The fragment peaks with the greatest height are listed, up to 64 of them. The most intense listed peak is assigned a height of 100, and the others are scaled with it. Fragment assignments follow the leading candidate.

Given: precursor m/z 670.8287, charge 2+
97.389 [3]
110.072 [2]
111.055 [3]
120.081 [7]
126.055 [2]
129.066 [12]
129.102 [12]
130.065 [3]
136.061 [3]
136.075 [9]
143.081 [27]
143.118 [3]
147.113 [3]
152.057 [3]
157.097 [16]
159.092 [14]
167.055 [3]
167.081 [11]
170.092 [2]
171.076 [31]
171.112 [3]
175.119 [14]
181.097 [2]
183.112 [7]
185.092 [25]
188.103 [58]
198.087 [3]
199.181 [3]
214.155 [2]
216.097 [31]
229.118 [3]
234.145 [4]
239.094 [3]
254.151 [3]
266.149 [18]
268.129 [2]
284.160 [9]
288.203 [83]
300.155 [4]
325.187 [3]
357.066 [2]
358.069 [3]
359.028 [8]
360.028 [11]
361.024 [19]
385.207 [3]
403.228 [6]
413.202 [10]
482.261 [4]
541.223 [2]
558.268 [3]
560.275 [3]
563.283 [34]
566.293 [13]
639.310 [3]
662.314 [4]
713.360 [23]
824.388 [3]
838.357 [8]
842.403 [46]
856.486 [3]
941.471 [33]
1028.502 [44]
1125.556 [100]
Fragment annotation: y1 +R = 175.12; y2 +L = 288.20; y3 +D = 403.23; y4 +Y = 566.29; y5 +F = 713.36; y6 +E = 842.40; y7 +V = 941.47; y8 +S = 1028.50; y9 +P = 1125.56; y9(2+) = 563.28; b2 +NT = 216.10; y6-H2O = 824.39; b2-H2O = 198.09; a2 = 188.10; precursor-NH3(2+) = 662.31; PS-CO internal = 157.10; PS-H2O internal = 167.08; PS internal = 185.09; VE internal = 229.12; PSV-H2O internal = 266.15; PSV internal = 284.16; TPSV internal = 385.21; PSVE internal = 413.20; PSVEF internal = 560.28; Imm-F = 120.08; Imm-Y = 136.08
Shortlist:
  NTPSVEFYDLR (firm)
PTMs: none; Theoretical neutral mass: 1339.6408 Da; Share of listed intensity explained: 73%; Bond coverage: 9 of 10; Protein match: Mannan polymerase II complex ANP1 subunit (ANP1, P32629); Protein positions: 58-68; Measured neutral mass: 1339.643 Da; Stretches of unproven order: N1-T2

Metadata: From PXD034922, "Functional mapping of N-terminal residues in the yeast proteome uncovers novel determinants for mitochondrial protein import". Sample organism: Saccharomyces cerevisiae. Recorded for this sample: strain: BY4741; material: cells; genotype: ARD1-protein A tagged; treatment: bait Ard1p (NatA); extract: IgG affinity purification of translating ribosomes (sel-TRAP). Digestion was done with trypsin. Setup: Q Exactive, HCD.